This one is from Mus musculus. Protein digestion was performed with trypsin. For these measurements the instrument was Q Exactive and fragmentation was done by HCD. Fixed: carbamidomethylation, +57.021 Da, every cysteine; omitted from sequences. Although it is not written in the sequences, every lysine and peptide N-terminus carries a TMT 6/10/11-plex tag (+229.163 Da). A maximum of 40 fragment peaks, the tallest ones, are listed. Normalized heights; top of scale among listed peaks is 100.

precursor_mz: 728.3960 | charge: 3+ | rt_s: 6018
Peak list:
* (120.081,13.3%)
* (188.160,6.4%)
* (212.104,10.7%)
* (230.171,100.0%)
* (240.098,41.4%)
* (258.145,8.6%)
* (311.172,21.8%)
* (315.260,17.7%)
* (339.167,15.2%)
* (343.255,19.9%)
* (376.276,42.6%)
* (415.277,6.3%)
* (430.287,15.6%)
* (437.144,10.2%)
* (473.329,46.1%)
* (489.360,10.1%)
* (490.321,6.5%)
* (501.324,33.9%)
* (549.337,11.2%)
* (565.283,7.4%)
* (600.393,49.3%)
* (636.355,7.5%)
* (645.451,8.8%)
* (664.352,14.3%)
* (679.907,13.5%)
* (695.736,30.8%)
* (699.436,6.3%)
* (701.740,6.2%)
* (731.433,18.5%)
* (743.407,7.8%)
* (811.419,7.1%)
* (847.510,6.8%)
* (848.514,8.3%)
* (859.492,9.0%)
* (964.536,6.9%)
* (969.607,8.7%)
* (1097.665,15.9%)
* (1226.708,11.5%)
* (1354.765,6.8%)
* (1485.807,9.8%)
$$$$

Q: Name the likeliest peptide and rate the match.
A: ISAVMQEGAAS[Phospho]LSRPK
Assignment confidence: firm
Other candidates: none

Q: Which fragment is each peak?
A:
230.171: cleaved tag
258.145: internal SAV
315.260: a1+
343.255: b1+
376.276: y1+
415.277: y5++
430.287: b2+
473.329: y2+
501.324: b3+
549.337: y9-H3PO4++
600.393: b4+
695.736: parent-H3PO4+++
699.436: y4-NH3+
731.433: b5+
743.407: y12-H3PO4++
859.492: b6+
969.607: y7-H3PO4+
1097.665: y9-H3PO4+
1226.708: y10-H3PO4+
1354.765: y11-H3PO4+
1485.807: y12-H3PO4+

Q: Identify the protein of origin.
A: Rho GTPase-activating protein 32 (Arhgap32, Q811P8), residues 571 to 586.

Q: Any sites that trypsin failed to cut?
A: Zero missed sites.